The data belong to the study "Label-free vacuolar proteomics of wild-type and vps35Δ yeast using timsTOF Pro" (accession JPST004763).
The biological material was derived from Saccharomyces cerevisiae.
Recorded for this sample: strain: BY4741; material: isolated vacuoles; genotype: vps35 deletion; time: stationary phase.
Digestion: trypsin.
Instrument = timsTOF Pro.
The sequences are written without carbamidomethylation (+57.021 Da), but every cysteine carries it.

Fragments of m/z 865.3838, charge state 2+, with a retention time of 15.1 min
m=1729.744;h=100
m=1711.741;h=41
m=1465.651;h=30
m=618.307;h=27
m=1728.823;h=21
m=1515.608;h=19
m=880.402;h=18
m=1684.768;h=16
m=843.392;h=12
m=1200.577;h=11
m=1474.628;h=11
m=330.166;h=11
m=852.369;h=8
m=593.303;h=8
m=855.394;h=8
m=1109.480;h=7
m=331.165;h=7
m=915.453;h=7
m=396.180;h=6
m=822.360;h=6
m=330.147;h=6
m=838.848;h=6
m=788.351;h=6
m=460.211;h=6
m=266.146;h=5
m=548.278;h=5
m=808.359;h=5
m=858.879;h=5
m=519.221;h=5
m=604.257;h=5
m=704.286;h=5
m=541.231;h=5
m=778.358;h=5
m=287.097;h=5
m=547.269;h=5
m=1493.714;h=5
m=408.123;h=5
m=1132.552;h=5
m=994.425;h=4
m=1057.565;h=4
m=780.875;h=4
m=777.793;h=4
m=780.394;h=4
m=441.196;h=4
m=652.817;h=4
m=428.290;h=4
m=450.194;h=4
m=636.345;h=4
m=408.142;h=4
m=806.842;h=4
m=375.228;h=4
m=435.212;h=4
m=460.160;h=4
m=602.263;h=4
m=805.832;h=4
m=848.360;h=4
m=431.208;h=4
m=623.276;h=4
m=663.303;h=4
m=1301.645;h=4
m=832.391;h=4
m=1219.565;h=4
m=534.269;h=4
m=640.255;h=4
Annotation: 330.166 (b3), 375.228 (y3), 441.196 (b4-H2O), 547.269 (y5), 604.257 (b5-H2O), 618.307 (y6), 880.402 (y8), 1515.608 (y13), 1729.744 (prec)
Leading candidate: TIDEYNNFDAGDLDK
ID confidence: fairly confident, 90%
Modifications: none; Formula: C74H108N18O30; Error: +3.0 ppm; Explained intensity: 34%; Bond coverage: 6 of 14; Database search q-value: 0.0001; Source protein: Ribosomal RNA-processing protein 9 (RRP9, Q06506); Neutral mass: 1728.753 Da; Order not fixed by the main ion series: T1-I2, E4-N7, F8-D9, G11-D12, L13-K15